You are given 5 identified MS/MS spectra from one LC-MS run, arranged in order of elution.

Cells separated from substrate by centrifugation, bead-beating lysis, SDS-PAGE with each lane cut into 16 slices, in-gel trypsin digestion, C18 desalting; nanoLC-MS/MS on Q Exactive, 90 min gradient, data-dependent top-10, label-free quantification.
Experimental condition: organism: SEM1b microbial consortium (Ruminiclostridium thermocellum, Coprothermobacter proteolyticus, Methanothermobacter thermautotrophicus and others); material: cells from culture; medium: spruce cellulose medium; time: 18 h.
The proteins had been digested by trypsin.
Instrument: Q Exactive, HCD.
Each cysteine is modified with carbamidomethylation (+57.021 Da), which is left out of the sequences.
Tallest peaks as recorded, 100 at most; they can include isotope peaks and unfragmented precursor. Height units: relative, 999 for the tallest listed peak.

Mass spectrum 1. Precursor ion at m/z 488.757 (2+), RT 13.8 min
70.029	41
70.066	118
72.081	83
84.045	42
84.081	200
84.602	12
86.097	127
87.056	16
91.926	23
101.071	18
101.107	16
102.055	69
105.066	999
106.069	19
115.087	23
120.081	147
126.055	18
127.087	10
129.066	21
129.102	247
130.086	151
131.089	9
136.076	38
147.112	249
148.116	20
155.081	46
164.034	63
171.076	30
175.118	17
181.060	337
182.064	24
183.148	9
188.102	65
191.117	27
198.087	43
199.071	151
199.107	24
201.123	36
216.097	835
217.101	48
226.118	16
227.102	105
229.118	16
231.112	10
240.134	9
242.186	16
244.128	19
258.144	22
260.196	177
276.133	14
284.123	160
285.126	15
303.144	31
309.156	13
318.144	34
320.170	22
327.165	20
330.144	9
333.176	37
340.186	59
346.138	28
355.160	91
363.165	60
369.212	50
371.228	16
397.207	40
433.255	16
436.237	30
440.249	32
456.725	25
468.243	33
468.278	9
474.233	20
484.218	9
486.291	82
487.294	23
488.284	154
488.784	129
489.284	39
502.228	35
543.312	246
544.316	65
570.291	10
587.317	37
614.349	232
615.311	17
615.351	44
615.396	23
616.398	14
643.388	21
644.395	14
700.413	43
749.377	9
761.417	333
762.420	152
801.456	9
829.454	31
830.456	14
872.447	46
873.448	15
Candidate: SQFAGPEIK (0.99)
Fragment assignments:
  147.11 y1 +K
  260.20 y2 +I
  486.29 y4 +PE
  543.31 y5 +G
  614.35 y6 +A
  761.42 y7 +F
  216.10 b2 +SQ
  363.17 b3 +F
  129.10 y1-18
  130.09 y1-17
  242.19 y2-18
  371.23 y3-18
  468.28 y4-18
  872.45 y8-17
  436.24 y8-18^2
  198.09 b2-18
  199.07 b2-17
  346.14 b3-17
  188.10 a2
  127.09 internal GP-28
  129.07 internal AG
  155.08 internal GP
  199.11 internal PE-28
  226.12 internal AGP
  227.10 internal PE
  276.13 internal QF
  284.12 internal GPE
  340.19 internal PEI
  355.16 internal AGPE
  397.21 internal GPEI
  70.07 immonium P
  84.05 immonium E-18
  84.08 immonium K-17
  86.10 immonium L/I
  101.07 immonium Q
  101.11 immonium K
  102.06 immonium E
  120.08 immonium F
  131.09 y1-17 isotope
  148.12 y1 isotope
  217.10 b2 isotope
  285.13 internal GPE isotope
  487.29 y4 isotope
  544.32 y5 isotope
  615.35 y6 isotope
  762.42 y7 isotope
  873.45 y8-17 isotope

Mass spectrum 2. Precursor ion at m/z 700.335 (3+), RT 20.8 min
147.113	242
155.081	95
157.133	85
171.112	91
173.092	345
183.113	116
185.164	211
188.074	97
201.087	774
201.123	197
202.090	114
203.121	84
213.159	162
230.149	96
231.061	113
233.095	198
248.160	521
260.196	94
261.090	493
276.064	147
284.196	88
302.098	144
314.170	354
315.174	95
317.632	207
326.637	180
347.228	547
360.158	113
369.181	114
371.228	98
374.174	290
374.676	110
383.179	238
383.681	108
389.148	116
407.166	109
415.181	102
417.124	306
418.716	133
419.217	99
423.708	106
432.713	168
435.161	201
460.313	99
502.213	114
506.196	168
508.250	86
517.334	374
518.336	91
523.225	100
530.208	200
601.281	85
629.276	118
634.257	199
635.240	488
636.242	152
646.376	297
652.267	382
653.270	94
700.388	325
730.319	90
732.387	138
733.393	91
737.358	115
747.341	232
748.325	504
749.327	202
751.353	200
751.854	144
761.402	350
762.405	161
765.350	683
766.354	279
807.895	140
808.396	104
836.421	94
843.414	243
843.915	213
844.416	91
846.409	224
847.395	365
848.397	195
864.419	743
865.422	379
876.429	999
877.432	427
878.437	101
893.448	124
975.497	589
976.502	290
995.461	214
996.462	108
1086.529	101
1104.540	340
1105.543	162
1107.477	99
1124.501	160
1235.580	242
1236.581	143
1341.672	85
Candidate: QEGHAELVMEVDDEGIVTK (0.99)
Fragment assignments:
  147.11 y1 +K
  248.16 y2 +T
  347.23 y3 +V
  460.31 y4 +I
  517.33 y5 +G
  646.38 y6 +E
  761.40 y7 +D
  876.43 y8 +D
  975.50 y9 +V
  1104.54 y10 +E
  1235.58 y11 +M
  523.23 b5
  652.27 b6 +E
  326.64 b6^2
  765.35 b7 +L
  383.18 b7^2
  864.42 b8 +V
  432.71 b8^2
  995.46 b9 +M
  1124.50 b10 +E
  230.15 y2-18
  1086.53 y10-18
  435.16 b4-17
  506.20 b5-17
  634.26 b6-18
  635.24 b6-17
  317.63 b6-18^2
  747.34 b7-18
  748.33 b7-17
  374.17 b7-18^2
  846.41 b8-18
  847.40 b8-17
  423.71 b8-18^2
  1107.48 b10-17
  737.36 a7
  836.42 a8
  171.11 internal GI
  173.09 internal AE-28
  183.11 internal VT-18
  185.16 internal LV-28
  201.09 internal AE
  201.12 internal VT
  213.16 internal LV
  231.06 internal DD
  233.10 internal ME-28
  261.09 internal ME
  302.10 internal DEG
  314.17 internal AEL
  360.16 internal VME
  371.23 internal GIVT
  415.18 internal DEGI
  417.12 internal DDEG
  202.09 internal AE isotope
  315.17 internal AEL isotope
  374.68 b7-18^2 isotope
  383.68 b7^2 isotope
  518.34 y5 isotope
  636.24 b6-17 isotope
  653.27 b6 isotope
  749.33 b7-17 isotope
  762.41 y7 isotope
  766.35 b7 isotope
  848.40 b8-17 isotope
  865.42 b8 isotope
  877.43 y8 isotope
  878.44 y8 2nd isotope
  976.50 y9 isotope
  996.46 b9 isotope
  1105.54 y10 isotope
  1236.58 y11 isotope

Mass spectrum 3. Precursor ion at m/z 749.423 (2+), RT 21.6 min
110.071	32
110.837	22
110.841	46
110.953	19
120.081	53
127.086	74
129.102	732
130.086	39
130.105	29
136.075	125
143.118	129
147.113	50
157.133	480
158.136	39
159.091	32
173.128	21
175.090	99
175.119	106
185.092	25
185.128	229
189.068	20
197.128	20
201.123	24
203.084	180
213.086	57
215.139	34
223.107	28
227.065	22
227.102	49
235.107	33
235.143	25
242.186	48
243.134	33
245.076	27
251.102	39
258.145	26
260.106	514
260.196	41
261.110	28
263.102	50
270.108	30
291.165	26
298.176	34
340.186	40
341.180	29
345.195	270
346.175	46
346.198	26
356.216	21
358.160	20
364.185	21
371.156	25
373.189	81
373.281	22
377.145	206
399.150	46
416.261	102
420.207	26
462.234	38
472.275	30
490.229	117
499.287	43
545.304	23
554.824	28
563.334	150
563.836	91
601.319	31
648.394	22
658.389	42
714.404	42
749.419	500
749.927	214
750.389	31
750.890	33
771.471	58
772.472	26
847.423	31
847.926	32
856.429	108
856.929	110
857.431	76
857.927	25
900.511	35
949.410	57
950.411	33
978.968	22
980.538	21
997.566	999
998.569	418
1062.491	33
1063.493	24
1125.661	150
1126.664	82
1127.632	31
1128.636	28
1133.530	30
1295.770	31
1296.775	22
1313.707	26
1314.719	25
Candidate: AMGIKPEIIEGAIR (0.90)
Fragment assignments:
  175.12 y1 +R
  416.26 y4 +GAI
  545.30 y5 +E
  658.39 y6 +I
  771.47 y7 +I
  900.51 y8 +E
  997.57 y9 +P
  499.29 y9^2
  1125.66 y10 +K
  563.33 y10^2
  1295.77 y12 +GI
  203.08 b2 +AM
  260.11 b3 +G
  373.19 b4 +I
  980.54 y9-17
  554.82 y10-17^2
  175.09 a2
  345.20 a4
  749.42 p^2
  340.19 internal PEI
  356.22 internal EII
  261.11 b3 isotope
  346.20 a4 isotope
  563.84 y10^2 isotope
  749.93 p^2 isotope
  772.47 y7 isotope
  998.57 y9 isotope
  1126.66 y10 isotope
  1296.78 y12 isotope

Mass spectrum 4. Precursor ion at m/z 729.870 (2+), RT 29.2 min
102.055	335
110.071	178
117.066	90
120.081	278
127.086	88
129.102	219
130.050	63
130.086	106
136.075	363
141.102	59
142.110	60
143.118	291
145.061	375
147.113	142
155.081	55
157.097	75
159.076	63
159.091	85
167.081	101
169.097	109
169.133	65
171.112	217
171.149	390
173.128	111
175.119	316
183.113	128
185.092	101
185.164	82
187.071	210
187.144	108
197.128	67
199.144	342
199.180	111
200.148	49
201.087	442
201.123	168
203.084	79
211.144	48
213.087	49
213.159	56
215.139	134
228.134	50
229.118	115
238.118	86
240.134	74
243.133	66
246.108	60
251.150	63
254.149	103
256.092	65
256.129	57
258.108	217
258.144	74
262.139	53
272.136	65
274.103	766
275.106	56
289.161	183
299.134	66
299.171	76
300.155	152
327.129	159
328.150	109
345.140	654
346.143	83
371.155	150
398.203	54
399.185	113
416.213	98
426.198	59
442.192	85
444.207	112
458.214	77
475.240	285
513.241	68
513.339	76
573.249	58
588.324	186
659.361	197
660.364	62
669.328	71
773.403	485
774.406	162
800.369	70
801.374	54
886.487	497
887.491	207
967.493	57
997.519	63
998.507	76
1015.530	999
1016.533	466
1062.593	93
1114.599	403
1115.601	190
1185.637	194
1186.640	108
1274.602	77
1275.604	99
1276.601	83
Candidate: SGEAVELNALWNR (0.99)
Fragment assignments:
  175.12 y1 +R
  289.16 y2 +N
  475.24 y3 +W
  588.32 y4 +L
  659.36 y5 +A
  773.40 y6 +N
  886.49 y7 +L
  1015.53 y8 +E
  1114.60 y9 +V
  1185.64 y10 +A
  145.06 b2 +SG
  274.10 b3 +E
  345.14 b4 +A
  444.21 b5 +V
  573.25 b6 +E
  800.37 b8 +LN
  272.14 y2-17
  458.21 y3-17
  997.52 y8-18
  998.51 y8-17
  256.09 b3-18
  327.13 b4-18
  426.20 b5-18
  117.07 a2
  246.11 a3
  416.21 a5
  143.12 internal AV-28
  159.08 internal GE-28
  171.11 internal AV
  187.07 internal GE
  201.09 internal EA
  201.12 internal VE-28
  215.14 internal EL-28
  228.13 internal LN
  229.12 internal VE
  243.13 internal EL
  258.11 internal GEA
  299.17 internal LNA
  300.16 internal EAV
  102.06 immonium E
  159.09 immonium W
  275.11 b3 isotope
  346.14 b4 isotope
  660.36 y5 isotope
  774.41 y6 isotope
  801.37 b8 isotope
  887.49 y7 isotope
  1016.53 y8 isotope
  1115.60 y9 isotope
  1186.64 y10 isotope

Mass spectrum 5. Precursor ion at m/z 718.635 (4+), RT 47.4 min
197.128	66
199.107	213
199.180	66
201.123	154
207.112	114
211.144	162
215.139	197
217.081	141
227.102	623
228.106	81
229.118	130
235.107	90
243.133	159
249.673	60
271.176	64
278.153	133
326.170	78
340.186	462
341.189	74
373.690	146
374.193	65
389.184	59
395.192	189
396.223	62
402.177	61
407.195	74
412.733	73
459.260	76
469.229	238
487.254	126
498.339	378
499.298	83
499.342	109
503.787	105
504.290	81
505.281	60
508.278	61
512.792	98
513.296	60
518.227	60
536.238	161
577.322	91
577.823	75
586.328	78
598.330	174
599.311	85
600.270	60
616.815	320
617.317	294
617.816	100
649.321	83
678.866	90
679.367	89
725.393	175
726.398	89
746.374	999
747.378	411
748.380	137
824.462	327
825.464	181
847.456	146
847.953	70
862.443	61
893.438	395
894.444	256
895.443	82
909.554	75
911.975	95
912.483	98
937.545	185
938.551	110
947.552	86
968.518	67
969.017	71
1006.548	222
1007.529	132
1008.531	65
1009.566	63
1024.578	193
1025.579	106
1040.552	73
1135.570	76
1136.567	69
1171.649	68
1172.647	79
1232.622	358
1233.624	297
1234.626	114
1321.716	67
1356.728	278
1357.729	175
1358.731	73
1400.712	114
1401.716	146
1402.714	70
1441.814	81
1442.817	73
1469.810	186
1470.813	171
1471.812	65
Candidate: LTQRPEVISFAGGLPAPELFPVEEFK (0.90)
Fragment assignments:
  326.17 y5^2
  215.14 b2 +LT
  499.30 b4 +QR
  725.39 b6 +PE
  824.46 b7 +V
  412.73 b7^2
  937.55 b8 +I
  1024.58 b9 +S
  512.79 b9^2
  1171.65 b10 +F
  586.33 b10^2
  1356.73 b13 +AGG
  678.87 b13^2
  1469.81 b14 +L
  197.13 b2-18
  503.79 b9-18^2
  577.32 b10-18^2
  909.55 a8
  1441.81 a14
  340.19 internal PEL
  395.19 internal PAPE
  487.25 internal PELF
  508.28 internal PAPEL
  341.19 internal PEL isotope
  504.29 b9-18^2 isotope
  513.30 b9^2 isotope
  577.82 b10-18^2 isotope
  679.37 b13^2 isotope
  726.40 b6 isotope
  825.46 b7 isotope
  938.55 b8 isotope
  1025.58 b9 isotope
  1172.65 b10 isotope
  1357.73 b13 isotope
  1358.73 b13 2nd isotope
  1442.82 a14 isotope
  1470.81 b14 isotope
  1471.81 b14 2nd isotope